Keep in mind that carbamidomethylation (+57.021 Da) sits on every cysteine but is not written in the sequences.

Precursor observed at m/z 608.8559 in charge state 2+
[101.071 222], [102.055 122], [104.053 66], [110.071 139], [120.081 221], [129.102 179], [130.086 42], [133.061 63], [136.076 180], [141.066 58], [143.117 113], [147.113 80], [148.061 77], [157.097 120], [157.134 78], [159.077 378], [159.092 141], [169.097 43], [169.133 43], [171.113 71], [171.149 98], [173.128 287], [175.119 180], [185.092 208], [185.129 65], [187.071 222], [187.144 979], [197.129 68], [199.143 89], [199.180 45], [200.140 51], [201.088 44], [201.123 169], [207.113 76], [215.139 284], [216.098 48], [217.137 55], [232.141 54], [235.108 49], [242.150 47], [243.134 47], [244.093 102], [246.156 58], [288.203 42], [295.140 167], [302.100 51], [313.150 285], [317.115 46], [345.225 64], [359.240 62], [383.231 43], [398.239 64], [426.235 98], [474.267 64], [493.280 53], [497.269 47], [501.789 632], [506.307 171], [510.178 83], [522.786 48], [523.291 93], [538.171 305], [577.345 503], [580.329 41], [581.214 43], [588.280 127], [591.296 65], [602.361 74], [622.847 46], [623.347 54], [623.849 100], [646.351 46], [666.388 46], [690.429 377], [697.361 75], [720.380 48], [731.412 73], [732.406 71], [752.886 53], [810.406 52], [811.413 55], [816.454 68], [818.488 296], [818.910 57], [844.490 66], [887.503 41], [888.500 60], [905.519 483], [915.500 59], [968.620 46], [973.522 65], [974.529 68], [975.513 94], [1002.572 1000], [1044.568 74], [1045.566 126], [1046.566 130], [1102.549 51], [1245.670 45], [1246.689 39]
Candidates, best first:
  TLPSQIAFLAR, 50%
  TLPSQLAFLAR, 50%
These differ only by I and L, which have the same mass.
Measured neutral mass: 1215.697 Da
Matched peaks (first sequence): immonium Q 101.07, immonium F 120.08, PS-CO internal 157.10, IA-CO internal 157.13, y1 175.12, PS internal 185.09, IA internal 185.13, a2 187.14, b2-H2O 197.13, b2 215.14, SQ internal 216.10, QI internal 242.15, y2 246.16, PSQ-H2O internal 295.14, PSQ internal 313.15, y3 359.24, LPSQ internal 426.24, y9-NH3++ 493.28, PSQIA internal 497.27, y9++ 501.79, y4 506.31, y5 577.35, y6 690.43, y7 818.49, y8-H2O 887.50, y8-NH3 888.50, y8 905.52, y9 1002.57
Further peaks fit a co-eluting peptide: DADQM[Oxidation]SIAEIEKELGR/3 at m/z 607.63, with b2 187.07, y2 232.14, b3 302.10, y3 345.23, y4 474.27, y5 602.36, y7 844.49, y9 1044.57

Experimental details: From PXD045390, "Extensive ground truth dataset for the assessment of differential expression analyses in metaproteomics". The protein sample was treated with trypsin for digestion. The fragmentation method was HCD, and the measurements were made on Orbitrap Exploris 480.